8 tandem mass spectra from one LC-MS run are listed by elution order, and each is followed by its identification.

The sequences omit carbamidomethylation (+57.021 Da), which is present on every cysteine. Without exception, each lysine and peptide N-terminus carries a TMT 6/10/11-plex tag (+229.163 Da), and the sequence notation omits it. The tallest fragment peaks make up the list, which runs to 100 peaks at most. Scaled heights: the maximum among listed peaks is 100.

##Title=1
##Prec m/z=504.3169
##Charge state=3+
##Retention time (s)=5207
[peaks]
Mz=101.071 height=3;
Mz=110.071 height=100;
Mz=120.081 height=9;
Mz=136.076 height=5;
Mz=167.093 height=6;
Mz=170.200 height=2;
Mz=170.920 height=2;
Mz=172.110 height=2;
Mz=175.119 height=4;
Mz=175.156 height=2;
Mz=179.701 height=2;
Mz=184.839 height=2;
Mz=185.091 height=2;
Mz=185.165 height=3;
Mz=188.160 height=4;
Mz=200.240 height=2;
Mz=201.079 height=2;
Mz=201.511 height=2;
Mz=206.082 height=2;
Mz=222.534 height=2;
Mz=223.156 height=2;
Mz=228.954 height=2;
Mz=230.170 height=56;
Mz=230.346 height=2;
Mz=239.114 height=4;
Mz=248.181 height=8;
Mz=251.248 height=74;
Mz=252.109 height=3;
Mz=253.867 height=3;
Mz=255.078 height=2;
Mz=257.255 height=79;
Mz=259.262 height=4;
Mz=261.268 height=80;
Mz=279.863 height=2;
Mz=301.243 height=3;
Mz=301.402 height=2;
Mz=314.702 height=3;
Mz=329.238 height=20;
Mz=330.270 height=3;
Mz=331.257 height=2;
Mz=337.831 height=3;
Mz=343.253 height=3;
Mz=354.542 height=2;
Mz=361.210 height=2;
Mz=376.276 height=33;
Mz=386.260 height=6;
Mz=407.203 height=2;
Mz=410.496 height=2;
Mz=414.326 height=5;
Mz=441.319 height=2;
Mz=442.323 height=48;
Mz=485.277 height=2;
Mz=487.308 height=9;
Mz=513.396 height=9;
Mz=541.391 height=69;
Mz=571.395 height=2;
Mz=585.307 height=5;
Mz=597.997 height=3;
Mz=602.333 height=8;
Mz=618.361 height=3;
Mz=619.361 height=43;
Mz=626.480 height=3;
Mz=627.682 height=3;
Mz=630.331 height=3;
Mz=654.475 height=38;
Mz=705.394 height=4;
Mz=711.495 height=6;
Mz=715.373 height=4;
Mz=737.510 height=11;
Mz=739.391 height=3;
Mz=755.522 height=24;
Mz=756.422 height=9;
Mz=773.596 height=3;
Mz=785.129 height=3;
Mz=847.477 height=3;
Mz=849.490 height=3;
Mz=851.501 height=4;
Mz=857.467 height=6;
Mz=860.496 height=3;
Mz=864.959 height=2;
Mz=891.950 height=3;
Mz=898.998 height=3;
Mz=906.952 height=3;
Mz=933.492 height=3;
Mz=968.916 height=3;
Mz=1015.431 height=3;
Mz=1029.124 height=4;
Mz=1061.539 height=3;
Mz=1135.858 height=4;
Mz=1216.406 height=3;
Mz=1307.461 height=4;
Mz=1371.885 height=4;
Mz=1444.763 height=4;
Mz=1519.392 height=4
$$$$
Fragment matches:
mz,ion
110.071,immonium H
230.170,cleaved tag
239.114,TH internal
252.109,HN internal
301.243,a1
329.238,b1
376.276,y1
414.326,a2
442.323,b2
487.308,y2-H2O
513.396,a3
541.391,b3
602.333,y3-NH3
619.361,y3
626.480,a4
654.475,b4
737.510,b5-H2O
739.391,y4-NH3
755.522,b5
756.422,y4
857.467,y5
Suggested sequence: VLVLTHNEK [near certain]
Modifications: only the fixed ones
Elemental formula: C63[13C]8H121N15[15N]2O18
Calculated mass: 1509.9285 Da
Explained intensity: 53%
Species: Mytilus galloprovincialis

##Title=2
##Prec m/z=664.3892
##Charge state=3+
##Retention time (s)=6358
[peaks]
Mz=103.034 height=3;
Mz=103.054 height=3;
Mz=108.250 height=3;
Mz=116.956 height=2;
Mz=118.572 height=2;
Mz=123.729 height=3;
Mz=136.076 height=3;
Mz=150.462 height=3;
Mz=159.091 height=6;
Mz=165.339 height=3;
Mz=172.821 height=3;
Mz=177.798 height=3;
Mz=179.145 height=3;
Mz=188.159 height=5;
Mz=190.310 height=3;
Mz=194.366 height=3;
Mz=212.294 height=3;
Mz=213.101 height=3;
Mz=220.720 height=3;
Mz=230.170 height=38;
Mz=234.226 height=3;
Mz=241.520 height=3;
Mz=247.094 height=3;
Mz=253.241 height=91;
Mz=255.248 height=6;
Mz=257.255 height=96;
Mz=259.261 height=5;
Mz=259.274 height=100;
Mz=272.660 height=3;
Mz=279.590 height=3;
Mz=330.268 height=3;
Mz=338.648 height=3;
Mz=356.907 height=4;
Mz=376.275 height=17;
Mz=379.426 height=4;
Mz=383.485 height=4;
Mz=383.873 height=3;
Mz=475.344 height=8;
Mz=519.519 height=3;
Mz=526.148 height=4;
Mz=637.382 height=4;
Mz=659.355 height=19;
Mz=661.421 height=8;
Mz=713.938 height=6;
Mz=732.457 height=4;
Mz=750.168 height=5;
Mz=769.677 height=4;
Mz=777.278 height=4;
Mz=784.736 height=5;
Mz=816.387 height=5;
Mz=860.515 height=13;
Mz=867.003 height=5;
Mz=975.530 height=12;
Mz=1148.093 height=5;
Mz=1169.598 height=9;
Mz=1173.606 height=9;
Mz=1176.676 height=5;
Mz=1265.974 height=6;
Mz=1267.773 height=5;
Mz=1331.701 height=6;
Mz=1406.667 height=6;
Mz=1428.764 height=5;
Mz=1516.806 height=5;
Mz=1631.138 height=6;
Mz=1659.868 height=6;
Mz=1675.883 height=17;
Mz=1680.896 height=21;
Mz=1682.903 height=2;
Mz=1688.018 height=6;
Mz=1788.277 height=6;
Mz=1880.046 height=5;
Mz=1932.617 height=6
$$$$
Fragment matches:
mz,ion
159.091,immonium W
230.170,cleaved tag
376.275,y1
475.344,y2
659.355,b4
661.421,y3
732.457,y4
860.515,y6
975.530,y7
1516.806,b10
Suggested sequence: SNLDKDGAAWVK [very likely]
Modifications: only the fixed ones
Elemental formula: C81[13C]12H150N19[15N]3O25
Calculated mass: 1990.1456 Da
Explained intensity: 19%
Species: Mytilus galloprovincialis

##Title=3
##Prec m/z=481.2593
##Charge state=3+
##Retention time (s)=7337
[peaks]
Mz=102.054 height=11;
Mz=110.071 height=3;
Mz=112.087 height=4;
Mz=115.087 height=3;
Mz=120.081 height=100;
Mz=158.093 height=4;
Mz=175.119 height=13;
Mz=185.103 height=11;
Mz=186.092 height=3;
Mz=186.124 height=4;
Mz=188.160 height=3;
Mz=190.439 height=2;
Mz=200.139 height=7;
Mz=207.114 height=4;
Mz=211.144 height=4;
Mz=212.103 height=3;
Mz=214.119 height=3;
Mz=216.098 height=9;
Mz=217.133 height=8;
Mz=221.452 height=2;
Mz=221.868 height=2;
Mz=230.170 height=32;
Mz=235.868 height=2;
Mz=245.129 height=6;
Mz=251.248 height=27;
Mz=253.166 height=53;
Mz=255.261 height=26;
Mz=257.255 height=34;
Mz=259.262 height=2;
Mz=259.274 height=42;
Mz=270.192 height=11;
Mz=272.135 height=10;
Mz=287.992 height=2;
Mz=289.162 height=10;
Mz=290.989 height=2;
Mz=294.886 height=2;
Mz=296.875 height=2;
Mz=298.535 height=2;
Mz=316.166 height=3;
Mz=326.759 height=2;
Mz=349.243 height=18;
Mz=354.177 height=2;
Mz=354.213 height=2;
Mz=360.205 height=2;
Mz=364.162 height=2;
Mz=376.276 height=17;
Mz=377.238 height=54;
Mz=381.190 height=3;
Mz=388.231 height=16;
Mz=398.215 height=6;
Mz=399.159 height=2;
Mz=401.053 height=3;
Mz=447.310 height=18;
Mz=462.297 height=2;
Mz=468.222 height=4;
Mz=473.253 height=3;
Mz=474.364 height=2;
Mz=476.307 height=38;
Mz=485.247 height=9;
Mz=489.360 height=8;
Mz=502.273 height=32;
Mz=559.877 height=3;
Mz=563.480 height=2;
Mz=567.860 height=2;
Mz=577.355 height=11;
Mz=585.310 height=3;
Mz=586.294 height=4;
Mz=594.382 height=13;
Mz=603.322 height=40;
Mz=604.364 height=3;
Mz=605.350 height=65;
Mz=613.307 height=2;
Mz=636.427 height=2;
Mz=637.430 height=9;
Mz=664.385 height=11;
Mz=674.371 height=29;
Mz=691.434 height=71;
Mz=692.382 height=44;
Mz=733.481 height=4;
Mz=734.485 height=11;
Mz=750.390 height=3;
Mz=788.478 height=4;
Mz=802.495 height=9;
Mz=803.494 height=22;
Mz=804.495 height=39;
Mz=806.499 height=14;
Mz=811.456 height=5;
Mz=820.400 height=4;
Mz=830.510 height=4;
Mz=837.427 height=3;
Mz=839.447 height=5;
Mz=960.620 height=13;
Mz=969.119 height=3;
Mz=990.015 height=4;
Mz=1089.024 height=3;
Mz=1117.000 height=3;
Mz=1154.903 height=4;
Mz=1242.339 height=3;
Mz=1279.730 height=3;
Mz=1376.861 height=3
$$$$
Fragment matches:
mz,ion
102.054,immonium E
112.087,immonium R-NH3
120.081,immonium F
158.093,y1-NH3
175.119,y1
186.124,NV-CO internal
214.119,NV internal
216.098,TN internal
230.170,cleaved tag
272.135,y2-NH3
289.162,y2
349.243,a1
377.238,b1
388.231,y3
476.307,b2
485.247,y4-NH3
502.273,y4
577.355,a3
585.310,y5-H2O
586.294,y5-NH3
603.322,y5
605.350,b3
664.385,a4
674.371,b4-H2O
692.382,b4
750.390,y6
811.456,a5
820.400,y7-NH3
837.427,y7
839.447,b5
Suggested sequence: FVESFTNVNR [near certain]
Modifications: only the fixed ones
Elemental formula: C62[13C]4H101N16[15N]O19
Calculated mass: 1440.7564 Da
Explained intensity: 50%
Species: Mytilus galloprovincialis

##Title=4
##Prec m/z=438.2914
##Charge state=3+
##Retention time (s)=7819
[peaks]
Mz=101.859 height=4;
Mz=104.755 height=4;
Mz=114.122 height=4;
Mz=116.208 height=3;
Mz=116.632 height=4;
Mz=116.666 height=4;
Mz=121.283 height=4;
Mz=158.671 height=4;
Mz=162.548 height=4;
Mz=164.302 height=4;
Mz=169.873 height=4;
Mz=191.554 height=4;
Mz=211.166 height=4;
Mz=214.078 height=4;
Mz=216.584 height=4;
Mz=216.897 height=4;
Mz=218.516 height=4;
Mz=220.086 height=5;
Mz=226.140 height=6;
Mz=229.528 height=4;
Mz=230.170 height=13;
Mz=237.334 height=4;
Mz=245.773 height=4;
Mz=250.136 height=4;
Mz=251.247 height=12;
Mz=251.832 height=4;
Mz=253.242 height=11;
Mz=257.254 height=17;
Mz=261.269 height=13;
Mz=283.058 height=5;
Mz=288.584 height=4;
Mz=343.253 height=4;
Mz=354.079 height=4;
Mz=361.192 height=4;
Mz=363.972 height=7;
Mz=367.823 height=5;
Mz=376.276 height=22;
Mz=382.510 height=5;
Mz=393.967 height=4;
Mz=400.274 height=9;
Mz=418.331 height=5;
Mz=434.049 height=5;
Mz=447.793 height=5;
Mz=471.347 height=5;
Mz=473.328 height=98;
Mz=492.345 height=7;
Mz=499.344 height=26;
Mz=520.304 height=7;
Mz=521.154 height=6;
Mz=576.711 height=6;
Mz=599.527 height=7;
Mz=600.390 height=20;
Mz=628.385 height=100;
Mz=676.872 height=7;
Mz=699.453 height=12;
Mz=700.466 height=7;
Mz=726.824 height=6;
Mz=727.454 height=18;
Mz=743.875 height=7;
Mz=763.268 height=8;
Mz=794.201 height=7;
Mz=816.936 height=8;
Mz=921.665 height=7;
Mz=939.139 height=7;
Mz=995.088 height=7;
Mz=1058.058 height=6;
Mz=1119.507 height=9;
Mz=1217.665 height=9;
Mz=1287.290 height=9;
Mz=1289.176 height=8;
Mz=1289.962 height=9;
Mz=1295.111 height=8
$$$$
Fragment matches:
mz,ion
230.170,cleaved tag
343.253,b1
376.276,y1
400.274,b2
471.347,a3
473.328,y2
499.344,b3
600.390,a4
628.385,b4
727.454,b5
Suggested sequence: IGVEVLPK [near certain]
Modifications: only the fixed ones
Elemental formula: C56[13C]8H111N11[15N]2O15
Calculated mass: 1311.8532 Da
Explained intensity: 45%
Species: Mytilus galloprovincialis

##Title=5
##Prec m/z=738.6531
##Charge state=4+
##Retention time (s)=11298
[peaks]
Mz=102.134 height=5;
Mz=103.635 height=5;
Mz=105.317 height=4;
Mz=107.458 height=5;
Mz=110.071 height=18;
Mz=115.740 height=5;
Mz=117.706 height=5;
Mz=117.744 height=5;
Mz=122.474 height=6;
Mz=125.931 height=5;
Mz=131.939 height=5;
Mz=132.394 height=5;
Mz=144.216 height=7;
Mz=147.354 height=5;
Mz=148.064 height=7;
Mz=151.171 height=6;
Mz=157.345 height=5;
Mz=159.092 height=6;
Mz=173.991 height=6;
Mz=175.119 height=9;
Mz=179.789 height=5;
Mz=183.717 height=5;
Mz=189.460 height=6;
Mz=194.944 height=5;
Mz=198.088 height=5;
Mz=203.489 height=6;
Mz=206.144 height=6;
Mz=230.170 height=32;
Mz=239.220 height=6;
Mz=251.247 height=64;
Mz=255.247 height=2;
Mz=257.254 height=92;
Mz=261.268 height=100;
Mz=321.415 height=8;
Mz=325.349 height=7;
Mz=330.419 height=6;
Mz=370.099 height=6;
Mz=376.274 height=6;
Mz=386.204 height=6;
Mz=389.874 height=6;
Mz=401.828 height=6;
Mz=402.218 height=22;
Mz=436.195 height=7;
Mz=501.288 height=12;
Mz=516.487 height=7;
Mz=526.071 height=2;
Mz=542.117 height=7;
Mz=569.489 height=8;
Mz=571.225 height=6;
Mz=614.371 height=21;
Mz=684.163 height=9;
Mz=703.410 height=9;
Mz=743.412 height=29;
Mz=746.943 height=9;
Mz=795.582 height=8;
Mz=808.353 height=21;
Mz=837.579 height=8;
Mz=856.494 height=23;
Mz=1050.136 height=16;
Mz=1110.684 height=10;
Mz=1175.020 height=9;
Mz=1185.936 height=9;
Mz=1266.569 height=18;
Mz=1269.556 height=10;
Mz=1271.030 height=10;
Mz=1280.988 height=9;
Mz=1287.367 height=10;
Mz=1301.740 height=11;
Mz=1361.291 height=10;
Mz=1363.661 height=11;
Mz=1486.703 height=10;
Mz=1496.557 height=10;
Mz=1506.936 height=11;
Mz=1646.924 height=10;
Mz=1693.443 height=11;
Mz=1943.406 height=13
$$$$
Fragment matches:
mz,ion
159.092,immonium W
175.119,y1
230.170,cleaved tag
402.218,b2
436.195,y3
501.288,b3
614.371,b4
743.412,b5
808.353,y5
856.494,b6
Suggested sequence: GDVLELISKDEKEWWTCR [very likely]
Modifications: only the fixed ones
Elemental formula: C124[13C]12H214N29[15N]3O38S
Calculated mass: 2950.5831 Da
Explained intensity: 20%
Species: Mytilus galloprovincialis

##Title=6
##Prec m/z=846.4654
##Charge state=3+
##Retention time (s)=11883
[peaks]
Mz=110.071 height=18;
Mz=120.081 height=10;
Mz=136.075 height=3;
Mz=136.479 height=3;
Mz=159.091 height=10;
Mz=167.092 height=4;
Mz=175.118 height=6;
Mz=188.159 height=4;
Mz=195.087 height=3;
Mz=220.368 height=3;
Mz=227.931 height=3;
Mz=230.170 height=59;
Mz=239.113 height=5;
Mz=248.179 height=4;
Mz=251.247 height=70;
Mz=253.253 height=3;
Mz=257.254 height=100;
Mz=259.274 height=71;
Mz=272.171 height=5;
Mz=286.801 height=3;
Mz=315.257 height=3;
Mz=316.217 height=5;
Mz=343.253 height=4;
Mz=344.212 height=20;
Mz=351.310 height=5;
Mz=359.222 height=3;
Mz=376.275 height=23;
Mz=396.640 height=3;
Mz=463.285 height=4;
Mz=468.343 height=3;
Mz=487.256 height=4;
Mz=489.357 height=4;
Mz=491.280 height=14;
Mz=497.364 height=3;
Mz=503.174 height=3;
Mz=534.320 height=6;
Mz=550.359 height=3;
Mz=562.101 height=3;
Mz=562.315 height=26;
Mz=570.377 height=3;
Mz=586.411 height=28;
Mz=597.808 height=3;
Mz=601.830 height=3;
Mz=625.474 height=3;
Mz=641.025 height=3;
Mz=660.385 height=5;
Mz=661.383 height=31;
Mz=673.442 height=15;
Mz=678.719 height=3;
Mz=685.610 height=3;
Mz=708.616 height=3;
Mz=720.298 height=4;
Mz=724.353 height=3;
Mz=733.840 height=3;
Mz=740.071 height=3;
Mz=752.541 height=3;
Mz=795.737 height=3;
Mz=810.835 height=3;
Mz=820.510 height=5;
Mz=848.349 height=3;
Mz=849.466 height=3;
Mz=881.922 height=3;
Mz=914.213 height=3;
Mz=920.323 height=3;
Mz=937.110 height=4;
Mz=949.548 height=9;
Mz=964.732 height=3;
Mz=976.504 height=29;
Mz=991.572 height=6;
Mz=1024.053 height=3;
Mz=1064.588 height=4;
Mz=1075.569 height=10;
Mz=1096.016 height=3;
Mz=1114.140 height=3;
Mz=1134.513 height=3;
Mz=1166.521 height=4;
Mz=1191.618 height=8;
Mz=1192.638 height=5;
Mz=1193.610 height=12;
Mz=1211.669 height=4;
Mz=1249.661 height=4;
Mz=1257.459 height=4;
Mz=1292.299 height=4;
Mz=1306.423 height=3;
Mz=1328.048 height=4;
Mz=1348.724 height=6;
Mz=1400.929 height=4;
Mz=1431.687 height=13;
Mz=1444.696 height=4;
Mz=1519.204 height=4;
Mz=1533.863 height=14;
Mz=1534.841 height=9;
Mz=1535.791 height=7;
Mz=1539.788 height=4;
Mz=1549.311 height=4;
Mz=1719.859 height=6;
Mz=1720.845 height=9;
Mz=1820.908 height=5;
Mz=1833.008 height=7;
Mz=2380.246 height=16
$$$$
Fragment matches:
mz,ion
120.081,immonium F
159.091,immonium W
230.170,cleaved tag
316.217,a1
344.212,b1
376.275,y1
463.285,a2
489.357,y2
491.280,b2
534.320,a3
562.315,b3
586.411,y3
661.383,b4
673.442,y4
820.510,y5
949.548,y6
976.504,b6
1024.053,y15²⁺
1064.588,y7
1075.569,b7
1193.610,y8
Suggested sequence: NFAVWEVLREDEFSPLK [near certain]
Modifications: only the fixed ones
Elemental formula: C113[13C]8H183N25[15N]2O32
Calculated mass: 2536.3732 Da
Explained intensity: 36%

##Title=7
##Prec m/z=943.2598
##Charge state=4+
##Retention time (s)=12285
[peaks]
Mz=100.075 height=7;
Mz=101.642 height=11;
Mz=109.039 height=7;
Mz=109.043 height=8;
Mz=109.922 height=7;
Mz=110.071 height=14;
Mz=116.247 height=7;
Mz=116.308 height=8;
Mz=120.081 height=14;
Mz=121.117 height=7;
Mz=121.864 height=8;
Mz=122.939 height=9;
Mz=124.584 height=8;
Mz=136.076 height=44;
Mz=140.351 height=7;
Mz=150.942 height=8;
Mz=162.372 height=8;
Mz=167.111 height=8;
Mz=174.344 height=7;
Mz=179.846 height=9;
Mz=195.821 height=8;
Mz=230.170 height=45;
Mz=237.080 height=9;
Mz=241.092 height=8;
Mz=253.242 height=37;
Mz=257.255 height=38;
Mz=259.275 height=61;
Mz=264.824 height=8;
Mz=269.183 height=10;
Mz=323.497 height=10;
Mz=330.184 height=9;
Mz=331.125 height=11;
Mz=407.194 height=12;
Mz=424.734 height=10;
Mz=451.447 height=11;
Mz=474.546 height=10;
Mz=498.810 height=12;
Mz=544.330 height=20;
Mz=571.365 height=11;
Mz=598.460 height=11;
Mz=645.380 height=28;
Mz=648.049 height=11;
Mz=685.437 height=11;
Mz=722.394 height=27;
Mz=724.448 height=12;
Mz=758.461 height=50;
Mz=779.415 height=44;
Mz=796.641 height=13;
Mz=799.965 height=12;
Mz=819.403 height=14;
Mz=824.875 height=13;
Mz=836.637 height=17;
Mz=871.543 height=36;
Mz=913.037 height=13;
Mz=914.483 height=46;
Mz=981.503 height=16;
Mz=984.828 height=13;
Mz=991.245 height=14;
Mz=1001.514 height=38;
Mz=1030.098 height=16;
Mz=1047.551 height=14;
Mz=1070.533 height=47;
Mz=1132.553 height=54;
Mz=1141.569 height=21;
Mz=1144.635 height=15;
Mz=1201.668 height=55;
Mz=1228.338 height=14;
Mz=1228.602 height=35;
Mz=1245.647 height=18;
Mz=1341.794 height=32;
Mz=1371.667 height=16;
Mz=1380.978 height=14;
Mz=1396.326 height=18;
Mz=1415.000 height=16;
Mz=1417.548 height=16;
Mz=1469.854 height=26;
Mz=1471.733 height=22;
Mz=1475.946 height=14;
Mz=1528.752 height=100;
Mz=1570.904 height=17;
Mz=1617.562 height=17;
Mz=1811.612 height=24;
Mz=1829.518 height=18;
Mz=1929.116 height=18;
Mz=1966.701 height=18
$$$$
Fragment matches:
mz,ion
120.081,immonium F
136.076,immonium Y
230.170,cleaved tag
685.437,y6
722.394,b4
779.415,b5
1070.533,b7
1141.569,b8
1228.602,b9
1341.794,y10
1469.854,y12
1570.904,y13
Suggested sequence: SYIEGYQASQADAVVFAGLTGAPSKDLVNALR [very likely]
Modifications: only the fixed ones
Elemental formula: C163[13C]8H271N41[15N]2O52
Calculated mass: 3769.0092 Da
Explained intensity: 22%
Species: Mytilus galloprovincialis

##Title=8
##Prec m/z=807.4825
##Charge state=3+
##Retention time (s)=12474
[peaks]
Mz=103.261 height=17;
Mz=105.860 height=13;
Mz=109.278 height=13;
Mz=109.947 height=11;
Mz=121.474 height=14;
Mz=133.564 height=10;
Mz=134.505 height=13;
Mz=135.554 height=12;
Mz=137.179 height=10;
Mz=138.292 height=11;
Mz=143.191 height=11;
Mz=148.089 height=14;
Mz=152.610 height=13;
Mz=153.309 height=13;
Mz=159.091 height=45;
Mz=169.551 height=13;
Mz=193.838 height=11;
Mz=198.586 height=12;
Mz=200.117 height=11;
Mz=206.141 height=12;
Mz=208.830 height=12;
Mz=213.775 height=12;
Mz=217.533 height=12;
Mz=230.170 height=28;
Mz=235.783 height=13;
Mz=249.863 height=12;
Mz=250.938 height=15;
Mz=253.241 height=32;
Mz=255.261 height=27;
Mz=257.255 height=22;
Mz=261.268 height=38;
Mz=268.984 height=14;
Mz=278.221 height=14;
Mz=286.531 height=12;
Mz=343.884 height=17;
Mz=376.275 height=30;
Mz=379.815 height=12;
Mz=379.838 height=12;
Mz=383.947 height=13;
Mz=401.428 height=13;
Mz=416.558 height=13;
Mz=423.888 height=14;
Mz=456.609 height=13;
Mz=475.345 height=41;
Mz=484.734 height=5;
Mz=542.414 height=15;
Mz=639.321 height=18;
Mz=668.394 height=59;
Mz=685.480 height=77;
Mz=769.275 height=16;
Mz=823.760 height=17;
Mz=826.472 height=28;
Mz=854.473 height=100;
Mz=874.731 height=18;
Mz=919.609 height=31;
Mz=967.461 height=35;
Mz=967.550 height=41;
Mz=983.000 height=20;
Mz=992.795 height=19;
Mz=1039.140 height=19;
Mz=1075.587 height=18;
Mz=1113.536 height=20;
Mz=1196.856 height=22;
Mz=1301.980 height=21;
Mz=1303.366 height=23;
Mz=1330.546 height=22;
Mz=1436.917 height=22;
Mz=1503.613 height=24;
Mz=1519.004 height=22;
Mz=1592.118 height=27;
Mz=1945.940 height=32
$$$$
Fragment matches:
mz,ion
159.091,immonium W
230.170,cleaved tag
376.275,y1
475.345,y2
639.321,PAGNWI internal
668.394,b5
685.480,y4
826.472,a6
854.473,b6
967.550,b7
Suggested sequence: VPAGNWILIEGIDQPIVK [very likely]
Modifications: only the fixed ones
Elemental formula: C108[13C]8H188N24[15N]2O29
Calculated mass: 2419.4245 Da
Explained intensity: 31%
Species: Mytilus galloprovincialis

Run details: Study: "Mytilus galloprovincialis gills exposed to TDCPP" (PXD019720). Source species: Mytilus galloprovincialis. Sample details: run type: fraction series; material: gills; mixed conditions: control, solvent control (acetone) and TDCPP 10 µg/L at 7 and 28 days; extract: high pH reversed-phase peptide fraction; fraction: fraction 6. The peptides result from digestion with trypsin. These spectra were measured on LTQ Orbitrap Elite.